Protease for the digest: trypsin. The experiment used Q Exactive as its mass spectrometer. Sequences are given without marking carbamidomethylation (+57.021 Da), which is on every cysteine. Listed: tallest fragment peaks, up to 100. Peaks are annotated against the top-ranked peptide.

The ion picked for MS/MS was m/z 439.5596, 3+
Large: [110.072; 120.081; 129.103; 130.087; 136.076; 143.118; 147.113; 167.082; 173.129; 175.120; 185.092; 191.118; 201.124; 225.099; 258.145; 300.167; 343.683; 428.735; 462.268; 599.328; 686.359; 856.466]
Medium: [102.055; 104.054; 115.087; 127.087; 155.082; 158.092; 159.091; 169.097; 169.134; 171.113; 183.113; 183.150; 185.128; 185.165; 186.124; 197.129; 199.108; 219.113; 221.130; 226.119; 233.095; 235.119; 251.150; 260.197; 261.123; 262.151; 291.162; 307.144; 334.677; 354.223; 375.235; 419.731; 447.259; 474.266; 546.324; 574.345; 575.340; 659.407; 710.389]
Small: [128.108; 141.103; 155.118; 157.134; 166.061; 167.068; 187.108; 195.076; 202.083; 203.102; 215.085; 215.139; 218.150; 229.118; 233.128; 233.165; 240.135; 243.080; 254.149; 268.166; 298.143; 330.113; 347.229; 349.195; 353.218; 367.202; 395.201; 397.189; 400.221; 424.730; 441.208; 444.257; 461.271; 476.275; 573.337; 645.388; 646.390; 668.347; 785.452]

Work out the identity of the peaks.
{"y1 +R": 175.120, "y2 +S": 262.151, "y3 +L": 375.235, "y4 +S": 462.268, "y5 +H": 599.328, "y5(2+)": 300.167, "y6 +S": 686.359, "y6(2+)": 343.683, "y7(2+) +L": 400.221, "y8 +G": 856.466, "y8(2+)": 428.735, "y1-NH3": 158.092, "y4-H2O": 444.257, "y5-H2O(2+)": 291.162, "y6-H2O": 668.347, "y6-H2O(2+)": 334.677, "y8-H2O(2+)": 419.731, "y9-H2O(2+)": 476.275, "b2-H2O": 243.080, "b3-H2O": 330.113, "a1": 102.055, "a2": 233.095, "int. SLG-H2O": 240.135, "int. SLG": 258.145, "int. GLSH": 395.201, "immonium M": 104.054, "immonium H": 110.072}

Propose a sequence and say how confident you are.
EMSLGLSHSLSR, firm, 99%

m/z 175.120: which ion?
m/z 175.120 is identified as y1, representing the last residue (R), charge 1+.

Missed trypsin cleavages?
Missed sites: 0.

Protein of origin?
Nucleolar protein 58 (nop-58, Q8X066), residues 140 to 151.

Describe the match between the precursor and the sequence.
The theoretical m/z is 439.5591, which gives an error of +1.2 ppm.